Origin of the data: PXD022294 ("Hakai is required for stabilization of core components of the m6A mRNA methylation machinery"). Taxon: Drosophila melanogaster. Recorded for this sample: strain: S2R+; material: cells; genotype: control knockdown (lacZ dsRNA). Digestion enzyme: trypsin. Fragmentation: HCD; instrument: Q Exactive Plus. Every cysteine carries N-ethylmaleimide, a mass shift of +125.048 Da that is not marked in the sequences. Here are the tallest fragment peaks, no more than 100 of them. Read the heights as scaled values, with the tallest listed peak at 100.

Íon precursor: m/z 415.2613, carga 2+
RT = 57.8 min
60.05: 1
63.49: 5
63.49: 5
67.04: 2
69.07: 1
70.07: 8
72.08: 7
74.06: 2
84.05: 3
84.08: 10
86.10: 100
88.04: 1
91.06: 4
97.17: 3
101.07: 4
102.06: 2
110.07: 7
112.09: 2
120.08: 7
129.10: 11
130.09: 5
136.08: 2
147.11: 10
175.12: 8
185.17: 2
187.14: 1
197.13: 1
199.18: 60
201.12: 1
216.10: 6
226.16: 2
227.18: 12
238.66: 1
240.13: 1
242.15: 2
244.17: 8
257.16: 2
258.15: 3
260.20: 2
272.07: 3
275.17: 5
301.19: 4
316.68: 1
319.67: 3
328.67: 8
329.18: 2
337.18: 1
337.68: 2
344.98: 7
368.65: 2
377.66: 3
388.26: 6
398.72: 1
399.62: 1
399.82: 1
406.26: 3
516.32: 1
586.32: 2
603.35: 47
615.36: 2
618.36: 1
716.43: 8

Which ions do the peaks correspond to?
y1+ +K = 147.11, y2+ +Q = 275.17, y3+ +L = 388.26, y4+ +Q = 516.32, y5+ +S = 603.35, y6+ +I = 716.43, b2+ +LI = 227.18, y1-H2O+ = 129.10, y1-NH3+ = 130.09, y2-H2O+ = 257.16, y2-NH3+ = 258.15, y5-NH3+ = 586.32, a2+ = 199.18, parent-H2O++ = 406.26, internal-IS = 201.12, internal-SQ = 216.10, internal-QL = 242.15, internal-ISQ = 329.18, immonium S = 60.05, immonium Q-NH3 = 84.05, immonium K-NH3 = 84.08, immonium L/I = 86.10, immonium Q = 101.07

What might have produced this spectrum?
{"LISQLQK": "99%"}

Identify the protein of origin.
RNA cytidine acetyltransferase (l(1)G0020, Q9W3C1), residues 422 to 428 (shared; other genes: 1).

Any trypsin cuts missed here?
No site was missed.

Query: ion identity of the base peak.
The peak at m/z 86.10 belongs to immonium L/I, i.e. the immonium ion of leucine or isoleucine.